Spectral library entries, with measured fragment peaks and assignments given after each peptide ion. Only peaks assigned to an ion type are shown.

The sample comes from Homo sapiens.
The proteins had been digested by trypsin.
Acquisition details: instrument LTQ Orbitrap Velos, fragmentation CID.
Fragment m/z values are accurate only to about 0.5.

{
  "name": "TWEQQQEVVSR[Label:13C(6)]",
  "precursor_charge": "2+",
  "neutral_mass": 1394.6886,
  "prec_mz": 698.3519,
  "data": [[260.16, 12, "a2"], [268.11, 16, "y2"], [288.22, 30, "b2"], [367.23, 30, "y3"], [417.05, 14, "b3"], [466.24, 35, "y4"], [490.38, 16, "y8^2"], [527.20, 15, "b4-18"], [595.34, 44, "y5"], [596.30, 11, "y5+i"], [655.14, 11, "b5-18"], [723.34, 42, "y6"], [724.43, 20, "y6+i"], [851.41, 67, "y7"], [852.43, 13, "y7+i"], [962.41, 17, "y8-17"], [963.42, 11, "y8-17+i"], [979.41, 69, "y8"], [980.37, 25, "y8+i"], [1011.32, 15, "b8-18"], [1029.31, 15, "b8"], [1108.40, 100, "y9"], [1109.46, 37, "y9+i"], [1128.38, 11, "b9"]]
}
Confidence: 0.99

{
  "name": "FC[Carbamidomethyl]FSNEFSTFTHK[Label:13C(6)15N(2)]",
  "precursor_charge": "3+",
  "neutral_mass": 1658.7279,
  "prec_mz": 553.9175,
  "data": [[308.17, 10, "b2"], [455.21, 2, "b3"], [522.35, 4, "y4-18"], [603.36, 11, "y10^2"], [638.29, 3, "b5-18"], [641.42, 11, "y5"], [642.30, 2, "y5+i"], [676.96, 100, "y11^2"], [728.37, 25, "y6"], [729.42, 8, "y6+i"], [756.80, 17, "y12^2"], [785.27, 8, "b6"], [786.25, 3, "b6+i"], [875.41, 8, "y7"], [876.53, 4, "y7+i"]]
}
Confidence: 0.99

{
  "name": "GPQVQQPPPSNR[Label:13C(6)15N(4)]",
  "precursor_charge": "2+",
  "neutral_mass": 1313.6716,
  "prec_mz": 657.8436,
  "data": [[283.23, 5, "b3"], [354.19, 7, "a4"], [382.21, 5, "b4"], [465.28, 4, "y4-18"], [483.22, 11, "y4"], [484.28, 3, "y4+i"], [493.14, 10, "b5-17"], [510.19, 6, "b5"], [580.25, 10, "y5"], [581.18, 5, "y5+i"], [620.23, 13, "b6-18"], [621.26, 22, "b6-17"], [677.30, 100, "y6"], [678.33, 36, "y6+i"], [787.35, 3, "y7-18"], [788.36, 5, "y7-17"], [805.36, 13, "y7"], [806.33, 5, "y7+i"], [916.31, 5, "y8-17"], [933.44, 9, "y8"], [934.32, 4, "y8+i"], [1032.43, 6, "y9"]]
}
Confidence: 0.99

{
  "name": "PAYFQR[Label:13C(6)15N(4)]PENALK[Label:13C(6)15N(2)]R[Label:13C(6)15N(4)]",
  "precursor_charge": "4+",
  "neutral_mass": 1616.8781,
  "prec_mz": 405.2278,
  "data": [[136.03, 7, "imm Y"], [141.12, 6, "a2"], [169.04, 5, "b2"], [185.06, 9, "y1"], [321.35, 13, "y2"], [423.28, 9, "y7^2"], [434.32, 11, "y3"], [483.85, 59, "y11^3"], [500.31, 11, "b8^2"], [505.25, 9, "y4"], [506.43, 22, "y8^2"], [557.34, 14, "b9^2"], [570.37, 56, "y9^2"], [643.88, 100, "y10^2"]]
}
Confidence: 0.99

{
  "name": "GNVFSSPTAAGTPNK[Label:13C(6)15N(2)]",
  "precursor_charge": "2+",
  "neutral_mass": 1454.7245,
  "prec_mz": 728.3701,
  "data": [[271.20, 12, "b3"], [366.26, 31, "y3"], [418.27, 9, "b4"], [467.34, 15, "y4 or y10-18^2"], [488.16, 10, "b5-17"], [505.22, 9, "b5"], [506.21, 15, "y5-18"], [524.24, 25, "y5"], [592.27, 17, "b6"], [595.31, 26, "y6"], [666.36, 13, "y7"], [864.44, 100, "y9"], [865.45, 29, "y9+i"], [932.39, 11, "b10"], [951.45, 45, "y10"], [952.42, 20, "y10+i"], [1038.45, 73, "y11"], [1039.46, 35, "y11+i"], [1072.50, 55, "b12-18"], [1090.44, 18, "b12"], [1185.50, 32, "y12"], [1186.50, 24, "y12+i"]]
}
Confidence: 0.99

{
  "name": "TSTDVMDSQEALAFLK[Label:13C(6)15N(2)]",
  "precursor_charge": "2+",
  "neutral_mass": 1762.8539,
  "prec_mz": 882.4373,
  "data": [[415.38, 18, "y3"], [486.31, 38, "y4"], [487.31, 9, "y4+i"], [504.24, 10, "b5"], [599.37, 20, "y5"], [600.34, 9, "y5+i"], [617.20, 15, "b6-18"], [670.47, 17, "y6"], [750.26, 12, "b7"], [799.54, 31, "y7"], [800.58, 10, "y7+i"], [837.20, 10, "b8"], [927.49, 15, "y8"], [1014.51, 50, "y9"], [1015.54, 27, "y9+i"], [1112.65, 7, "y10-17"], [1129.53, 62, "y10"], [1130.55, 40, "y10+i"], [1260.62, 100, "y11"], [1261.66, 70, "y11+i"], [1278.56, 11, "b12"], [1279.45, 10, "b12+i"], [1359.68, 11, "y12"], [1474.78, 8, "y13"]]
}
Confidence: 0.99